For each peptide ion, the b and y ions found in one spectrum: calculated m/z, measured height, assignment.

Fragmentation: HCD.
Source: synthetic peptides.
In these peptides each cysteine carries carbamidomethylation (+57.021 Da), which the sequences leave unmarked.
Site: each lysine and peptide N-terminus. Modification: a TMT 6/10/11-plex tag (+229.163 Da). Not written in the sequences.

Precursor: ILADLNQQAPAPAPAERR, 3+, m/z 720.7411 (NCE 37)
166.114	10	y2++
175.119	33	y1+
266.154	3	y4++
314.680	8	y5++
331.220	13	y2+
343.254	22	b1+
350.198	1	y6++
398.725	22	y7++
434.243	3	y8++
456.338	18	b2+
482.770	25	y9++
518.288	8	y10++
527.375	18	b3+
582.318	3	y11++
628.353	8	y5+
642.402	100	b4+
646.347	4	y12++
699.390	9	y6+
755.486	41	b5+
759.910	34	y14++
796.442	16	y7+
817.424	2	y15++
852.942	3	y16++
867.480	5	y8+
869.529	31	b6+
909.484	17	y17++
964.532	33	y9+
993.552	10	b17++
997.588	18	b7+
1035.569	8	y10+
1125.646	8	b8+
1163.628	3	y11+
1196.684	8	b9+

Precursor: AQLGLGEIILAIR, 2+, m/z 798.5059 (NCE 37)
175.119	83	y1+
288.203	9	y2+
301.207	75	b1+
359.240	13	y3+
429.266	100	b2+
472.324	14	y4+
542.350	39	b3+
585.408	11	y5+
599.371	40	b4+
698.492	32	y6+
712.456	33	b5+
769.477	17	b6+
827.535	7	y7+
884.556	35	y8+
898.520	91	b7+
997.640	14	y9+
1011.604	63	b8+
1054.662	69	y10+
1124.688	34	b9+
1167.746	40	y11+
1237.772	17	b10+
1295.805	35	y12+
1308.809	15	b11+

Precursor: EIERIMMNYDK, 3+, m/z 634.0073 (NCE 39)
359.213	26	b1+
376.276	100	y1+
379.224	32	b4++
472.297	26	b2+
491.303	32	y2+
501.286	8	b6++
566.806	5	b7++
601.339	26	b3+
623.828	16	b8++
650.341	18	y8++
654.366	27	y3+
705.360	8	b9++
714.862	7	y9++
762.873	60	b10++
768.409	32	y4+
771.404	23	y10++
899.449	18	y5+
1030.490	13	y6+
1143.574	5	y7+

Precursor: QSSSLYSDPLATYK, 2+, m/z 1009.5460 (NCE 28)
358.229	25	b1+
376.276	29	y1+
445.261	9	b2+
532.293	9	b3+
539.339	18	y2+
619.325	13	b4+
640.387	21	y3+
711.424	13	y4+
732.409	20	b5+
824.508	1	y5+
895.472	18	b6+
921.561	100	y6+
982.504	8	b7+
1036.588	6	y7+
1097.531	72	b8+
1123.620	9	y8+
1194.584	1	b9+
1286.683	6	y9+
1307.668	3	b10+
1378.705	3	b11+
1399.767	2	y10+
1479.753	1	b12+
1486.799	1	y11+
1660.863	2	y13+

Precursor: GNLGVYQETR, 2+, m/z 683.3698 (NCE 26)
175.119	36	y1+
276.167	100	y2+
287.192	10	b1+
401.235	18	b2+
405.209	4	y3+
514.319	17	b3+
533.268	4	y4+
571.340	22	b4+
670.409	64	b5+

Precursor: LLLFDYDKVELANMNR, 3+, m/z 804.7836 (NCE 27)
175.119	8	y1+
343.254	16	b1+
456.338	8	b2+
534.245	2	y4+
569.422	10	b3+
605.282	4	y5+
652.371	86	y9++
709.885	3	y10++
716.491	3	b4+
718.366	10	y6+
733.937	9	b8++
783.471	20	b9++
791.416	100	y11++
831.518	42	b5+
847.409	5	y7+
847.992	23	b10++
848.930	7	y12++
904.534	11	b11++
922.464	15	y13++
940.053	8	b12++
946.477	4	y8+
979.006	13	y14++
997.074	7	b13++
1035.548	27	y15++
1062.594	4	b14++
1109.608	27	b7+
1119.616	15	b15++
1303.735	2	y9+